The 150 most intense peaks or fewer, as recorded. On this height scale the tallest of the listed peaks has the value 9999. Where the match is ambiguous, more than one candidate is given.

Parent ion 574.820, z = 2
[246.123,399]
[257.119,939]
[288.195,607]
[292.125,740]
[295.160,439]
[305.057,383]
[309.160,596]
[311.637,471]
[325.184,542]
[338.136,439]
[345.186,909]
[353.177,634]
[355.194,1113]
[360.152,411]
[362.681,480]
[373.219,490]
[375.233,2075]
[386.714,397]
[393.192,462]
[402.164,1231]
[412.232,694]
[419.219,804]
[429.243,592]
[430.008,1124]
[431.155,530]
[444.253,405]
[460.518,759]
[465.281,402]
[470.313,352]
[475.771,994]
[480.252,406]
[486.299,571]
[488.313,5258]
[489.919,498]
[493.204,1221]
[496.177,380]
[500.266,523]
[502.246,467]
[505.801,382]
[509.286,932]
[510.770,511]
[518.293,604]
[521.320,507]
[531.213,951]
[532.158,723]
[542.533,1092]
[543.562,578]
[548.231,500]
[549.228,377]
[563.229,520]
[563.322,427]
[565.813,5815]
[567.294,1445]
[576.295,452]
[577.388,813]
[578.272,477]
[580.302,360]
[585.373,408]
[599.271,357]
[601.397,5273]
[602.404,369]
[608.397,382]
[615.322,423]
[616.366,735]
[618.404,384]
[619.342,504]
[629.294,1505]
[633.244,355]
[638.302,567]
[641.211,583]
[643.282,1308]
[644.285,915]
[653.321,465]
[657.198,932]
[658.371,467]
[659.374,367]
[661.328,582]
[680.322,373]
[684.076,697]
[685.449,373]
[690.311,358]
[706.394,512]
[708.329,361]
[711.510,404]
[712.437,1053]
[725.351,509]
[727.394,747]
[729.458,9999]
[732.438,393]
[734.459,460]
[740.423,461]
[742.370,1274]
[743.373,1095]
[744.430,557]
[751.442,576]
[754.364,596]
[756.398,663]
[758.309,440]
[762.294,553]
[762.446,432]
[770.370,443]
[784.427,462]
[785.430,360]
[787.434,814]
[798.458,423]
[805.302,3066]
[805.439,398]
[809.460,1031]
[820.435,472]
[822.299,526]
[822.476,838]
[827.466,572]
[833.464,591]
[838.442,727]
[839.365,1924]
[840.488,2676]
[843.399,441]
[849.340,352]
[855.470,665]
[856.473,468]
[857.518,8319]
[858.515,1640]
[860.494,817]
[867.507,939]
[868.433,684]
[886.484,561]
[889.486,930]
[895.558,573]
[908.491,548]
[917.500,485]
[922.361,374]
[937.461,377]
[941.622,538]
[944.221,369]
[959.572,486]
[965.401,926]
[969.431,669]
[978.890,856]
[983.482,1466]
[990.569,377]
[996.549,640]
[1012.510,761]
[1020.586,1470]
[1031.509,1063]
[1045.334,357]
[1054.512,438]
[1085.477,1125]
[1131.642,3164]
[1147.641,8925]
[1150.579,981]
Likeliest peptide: QYQQIISRL [0.99]
Molecular formula: C51H85N15O15
Explained intensity: 36%
Bonds covered: 8 of 8
Protein: RelA-associated inhibitor (PPP1R13L, Q8WUF5)
Residues: 542-550
Protein's organism: Homo sapiens
Observed mass: 1147.625 Da
Annotation: 288.195 [y2], 375.233 [y3], 488.313 [y4], 601.397 [y5], 729.458 [y6], 857.518 [y7], 1020.586 [y8], 292.125 [b2], 548.231 [b4], 661.328 [b5], 509.286 [b8 2+], 470.313 [y4-H2O], 712.437 [y6-NH3], 840.488 [y7-NH3], 402.164 [b3-H2O], 531.213 [b4-NH3], 756.398 [b6-H2O], 843.399 [b7-H2O], 500.266 [b8-H2O 2+], 565.813 [precursor-H2O 2+], 549.228 [b4 13C], 602.404 [y5 13C], 858.515 [y7 13C]

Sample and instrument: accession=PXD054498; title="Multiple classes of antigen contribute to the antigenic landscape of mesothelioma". Organism: Homo sapiens. Experimental condition: material: pleural effusion cells; clinical group: epithelioid malignant pleural mesothelioma; extract: HLA class I peptides (W6/32 immunoprecipitation). The workflow contained no protease digestion step. Spectra from Bruker Daltonics timsTOF series.